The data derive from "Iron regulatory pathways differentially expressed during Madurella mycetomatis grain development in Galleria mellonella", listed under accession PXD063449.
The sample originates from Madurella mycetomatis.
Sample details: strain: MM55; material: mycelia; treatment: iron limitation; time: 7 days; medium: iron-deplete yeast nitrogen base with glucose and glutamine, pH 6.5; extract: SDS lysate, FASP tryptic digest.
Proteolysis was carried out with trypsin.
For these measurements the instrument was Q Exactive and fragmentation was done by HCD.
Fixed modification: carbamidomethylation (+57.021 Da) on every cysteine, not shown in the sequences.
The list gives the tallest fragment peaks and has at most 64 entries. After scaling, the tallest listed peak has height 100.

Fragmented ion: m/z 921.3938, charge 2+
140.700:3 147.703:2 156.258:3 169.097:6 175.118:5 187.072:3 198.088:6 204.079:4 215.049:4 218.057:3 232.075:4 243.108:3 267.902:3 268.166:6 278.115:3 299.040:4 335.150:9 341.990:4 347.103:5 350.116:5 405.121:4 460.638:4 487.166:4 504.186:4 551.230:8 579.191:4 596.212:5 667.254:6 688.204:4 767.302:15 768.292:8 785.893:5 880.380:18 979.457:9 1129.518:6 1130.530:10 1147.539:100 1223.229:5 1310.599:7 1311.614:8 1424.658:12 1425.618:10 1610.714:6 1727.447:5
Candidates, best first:
1. ACGEGGYPAVLSESECR, confident
Modifications: only the fixed ones | Elemental formula: C74H116N22O29S2 | Calculated mass: 1840.7720 Da | Precursor mass error: +0.6 ppm | Intensity explained: 67% | Cleavages seen: 10 of 16 | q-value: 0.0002 | Protein match: Carboxypeptidase (MMYC01_207475, A0A175VWS2) | Taxon: Madurella mycetomatis | Specificity: one end was not made by the enzyme | Order taken from the database: A1-C2, G3-E4, P8-A9, S12-E13, S14-E15
Peak assignments: y_10 = 1147.539; y_7 = 880.380; y_6 = 767.302; y_13 = 1424.658; y_10-17 = 1130.530; y_8 = 979.457; y_2 = 335.150; y_4 = 551.230; y_11 = 1310.599; internal PAV = 268.166; y_10-18 = 1129.518; internal PA = 169.097; y_15 = 1610.714; internal CGE = 347.103; y_1 = 175.118; a_2 = 204.079; b_2 = 232.075; internal GGY = 278.115; internal GE = 187.072